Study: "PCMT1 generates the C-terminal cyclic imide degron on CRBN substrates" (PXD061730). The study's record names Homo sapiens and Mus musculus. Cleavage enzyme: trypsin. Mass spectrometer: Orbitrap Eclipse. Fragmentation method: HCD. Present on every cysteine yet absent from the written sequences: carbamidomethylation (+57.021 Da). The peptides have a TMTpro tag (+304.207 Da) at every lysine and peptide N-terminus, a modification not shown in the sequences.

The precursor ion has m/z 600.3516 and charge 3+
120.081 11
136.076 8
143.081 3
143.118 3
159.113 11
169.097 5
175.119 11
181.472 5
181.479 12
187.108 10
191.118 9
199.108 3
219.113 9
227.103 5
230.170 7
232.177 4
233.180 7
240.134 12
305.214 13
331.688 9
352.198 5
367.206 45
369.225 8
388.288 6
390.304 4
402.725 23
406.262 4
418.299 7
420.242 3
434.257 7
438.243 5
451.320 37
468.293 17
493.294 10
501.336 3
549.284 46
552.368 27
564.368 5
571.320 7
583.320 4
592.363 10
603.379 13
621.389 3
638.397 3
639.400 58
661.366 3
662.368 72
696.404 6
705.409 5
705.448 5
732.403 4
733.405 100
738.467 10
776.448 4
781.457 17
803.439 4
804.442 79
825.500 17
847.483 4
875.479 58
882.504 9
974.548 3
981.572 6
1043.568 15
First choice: EDLAAAVSVSTK
P(correct): 99%
Modified residues: only the fixed ones
Chemical formula: C66[13C]14H137N15[15N]4O26
Theoretical neutral mass: 1798.0333 Da
Mass error: -0.2 ppm
Intensity explained: 63%
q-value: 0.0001
Protein's organism: Mus musculus
Residues whose order the peaks leave open: none
Explained peaks: {"y1": 451.320, "y2": 552.368, "y3": 639.400, "y4": 738.467, "y5": 825.500, "b1": 434.257, "b2": 549.284, "b3": 662.368, "b4": 733.405, "b5": 804.442, "b6": 875.479, "b7": 974.548, "y3-H2O": 621.389, "b8-H2O": 1043.568, "a1": 406.262, "a4": 705.409, "a5": 776.448, "a6": 847.483, "int AA": 143.081, "int VS-CO": 159.113, "int VS-H2O": 169.097, "int VS": 187.108, "intact tag": 305.214}